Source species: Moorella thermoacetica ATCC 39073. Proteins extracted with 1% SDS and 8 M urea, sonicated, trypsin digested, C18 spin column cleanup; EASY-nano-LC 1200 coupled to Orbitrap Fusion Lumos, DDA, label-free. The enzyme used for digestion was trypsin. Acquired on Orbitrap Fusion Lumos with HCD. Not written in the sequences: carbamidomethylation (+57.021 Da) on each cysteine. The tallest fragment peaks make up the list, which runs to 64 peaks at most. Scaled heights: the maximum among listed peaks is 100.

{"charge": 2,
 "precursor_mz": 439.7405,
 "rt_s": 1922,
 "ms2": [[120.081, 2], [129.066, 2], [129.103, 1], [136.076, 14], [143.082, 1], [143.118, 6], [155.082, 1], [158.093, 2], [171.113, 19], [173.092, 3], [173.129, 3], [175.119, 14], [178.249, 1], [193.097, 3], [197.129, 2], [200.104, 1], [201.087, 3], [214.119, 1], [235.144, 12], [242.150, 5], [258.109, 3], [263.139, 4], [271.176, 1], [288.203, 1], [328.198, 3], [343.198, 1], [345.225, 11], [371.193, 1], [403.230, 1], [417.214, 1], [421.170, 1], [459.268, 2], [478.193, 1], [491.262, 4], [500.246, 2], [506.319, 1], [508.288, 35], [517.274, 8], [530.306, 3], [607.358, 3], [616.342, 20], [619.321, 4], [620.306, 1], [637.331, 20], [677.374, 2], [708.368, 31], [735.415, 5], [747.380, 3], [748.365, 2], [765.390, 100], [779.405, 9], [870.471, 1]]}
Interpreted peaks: 175.119 [y1 +R]; 288.203 [y2 +I]; 345.225 [y3 +G]; 508.288 [y4 +Y]; 637.331 [y5 +E]; 708.368 [y6 +A]; 765.390 [y7 +G]; 171.113 [b2 +LG]; 242.150 [b3 +A]; 371.193 [b4 +E]; 158.093 [y1-NH3]; 271.176 [y2-NH3]; 328.198 [y3-NH3]; 491.262 [y4-NH3]; 619.321 [y5-H2O]; 620.306 [y5-NH3]; 747.380 [y7-H2O]; 748.365 [y7-NH3]; 143.118 [a2]; 343.198 [a4]; 129.066 [internal GA]; 173.092 [internal AE-CO]; 201.087 [internal AE]; 258.109 [internal GAE]; 421.170 [internal GAEY]; 136.076 [imm(Y)]
Rank 1: LGAEYGIR
Estimated probability: 50%
Competing matches: IGAEYGIR, probability 50%